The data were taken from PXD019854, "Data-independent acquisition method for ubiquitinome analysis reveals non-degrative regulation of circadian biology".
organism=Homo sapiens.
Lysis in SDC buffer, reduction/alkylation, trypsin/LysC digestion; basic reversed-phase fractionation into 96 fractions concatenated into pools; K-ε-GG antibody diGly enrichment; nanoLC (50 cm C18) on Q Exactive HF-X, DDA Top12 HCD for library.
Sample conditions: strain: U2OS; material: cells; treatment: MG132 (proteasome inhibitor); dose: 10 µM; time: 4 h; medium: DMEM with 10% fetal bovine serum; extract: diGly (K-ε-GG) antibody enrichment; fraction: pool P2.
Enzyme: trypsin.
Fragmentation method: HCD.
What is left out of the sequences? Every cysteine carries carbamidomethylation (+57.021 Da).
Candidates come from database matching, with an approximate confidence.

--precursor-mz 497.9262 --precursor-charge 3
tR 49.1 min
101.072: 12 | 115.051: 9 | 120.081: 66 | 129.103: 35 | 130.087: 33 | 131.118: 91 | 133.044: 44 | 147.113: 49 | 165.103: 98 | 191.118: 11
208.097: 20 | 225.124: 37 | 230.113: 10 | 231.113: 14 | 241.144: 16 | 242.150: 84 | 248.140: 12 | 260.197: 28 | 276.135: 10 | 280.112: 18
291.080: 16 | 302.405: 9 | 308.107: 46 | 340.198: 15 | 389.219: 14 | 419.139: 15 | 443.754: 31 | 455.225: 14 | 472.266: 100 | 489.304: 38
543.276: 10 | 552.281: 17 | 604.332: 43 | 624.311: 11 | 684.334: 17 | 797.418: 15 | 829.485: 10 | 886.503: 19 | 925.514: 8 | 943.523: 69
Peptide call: LQFCPK[+114.0429]DTQLK, 99%
Calculated mass: 1490.7551 Da | Share of listed intensity explained: 70% | Bond coverage: 7 of 10 | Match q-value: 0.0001 | Protein match: Deoxyribonuclease TATDN1 (TATDN1, Q6P1N9)
What each peak is:
101.072: immonium Q
120.081: immonium F
129.103: y1-H2O
130.087: y1-NH3
133.044: immonium C(cam)
147.113: y1
225.124: b2-NH3
230.113: int TQ
242.150: b2
248.140: int QF-CO
260.197: y2
276.135: int QF
280.112: int FC-CO
308.107: int FC
340.198: int PK[+114.0429]
389.219: b3
455.225: int PK[+114.0429]D
472.266: y7²⁺
489.304: y4
543.276: y8-H2O²⁺
552.281: y8²⁺
604.332: y5
684.334: int PK[+114.0429]DTQ
797.418: int PK[+114.0429]DTQL
925.514: y7-H2O
943.523: y7